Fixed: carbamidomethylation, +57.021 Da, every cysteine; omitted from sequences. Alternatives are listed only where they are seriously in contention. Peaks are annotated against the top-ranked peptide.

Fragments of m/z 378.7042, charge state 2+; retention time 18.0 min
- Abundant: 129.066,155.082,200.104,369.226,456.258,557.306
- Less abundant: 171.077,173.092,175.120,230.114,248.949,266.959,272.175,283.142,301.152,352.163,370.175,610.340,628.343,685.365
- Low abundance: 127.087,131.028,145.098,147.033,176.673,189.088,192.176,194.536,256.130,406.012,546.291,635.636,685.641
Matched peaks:
mz,ion
175.120,y1
272.175,y2
369.226,y3
456.258,y4
557.306,y5
628.343,y6
685.365,y7
129.066,b2
200.104,b3
301.152,b4
283.142,b4-H2O
370.175,b5-H2O
145.098,internal AT-CO
155.082,internal AT-H2O
171.077,internal TS-H2O
173.092,internal AT
189.088,internal TS
230.114,internal GAT
Ranked matches:
1. AGATSPPR (near certain)
PTMs: none | Calculated mass: 755.3926 Da | Cleavages seen: 7 of 7

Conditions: Organism: Homo sapiens. Protein digestion was performed with trypsin. Fragmentation: HCD.